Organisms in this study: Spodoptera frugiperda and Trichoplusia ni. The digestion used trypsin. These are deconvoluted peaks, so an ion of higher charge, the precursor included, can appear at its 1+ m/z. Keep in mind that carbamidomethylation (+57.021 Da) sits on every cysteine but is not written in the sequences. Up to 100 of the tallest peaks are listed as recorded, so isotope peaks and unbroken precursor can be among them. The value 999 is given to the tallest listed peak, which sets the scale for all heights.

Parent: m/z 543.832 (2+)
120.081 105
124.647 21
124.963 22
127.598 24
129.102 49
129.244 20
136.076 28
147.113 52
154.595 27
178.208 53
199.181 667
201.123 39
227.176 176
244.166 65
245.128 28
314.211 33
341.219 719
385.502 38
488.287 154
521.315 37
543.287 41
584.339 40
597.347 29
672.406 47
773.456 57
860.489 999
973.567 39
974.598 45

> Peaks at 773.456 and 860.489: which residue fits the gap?
The match is serine (S): gap 87.033, residue mass 87.032.

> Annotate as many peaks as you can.
147.113 (y1) | 244.166 (y2) | 341.219 (y3) | 488.287 (y4) | 672.406 (y6) | 773.456 (y7) | 860.489 (y8) | 973.567 (y9) | 227.176 (b2) | 314.211 (b3) | 129.102 (y1-H2O) | 584.339 (y5-NH3) | 199.181 (a2) | 201.123 (IS internal) | 245.128 (FP internal) | 120.081 (Imm-F)

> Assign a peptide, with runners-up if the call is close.
LISTAIFPPK (very high)

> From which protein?
SFRICE_041027 (SFRICE_041027, A0A2H1VUN1, Spodoptera frugiperda), residues 554 to 563; it is shared, with other genes numbering 2.

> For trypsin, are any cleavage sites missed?
Missed sites: 0.

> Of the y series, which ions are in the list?
y1, y2, y3, y4, y6, y7, y8 and y9.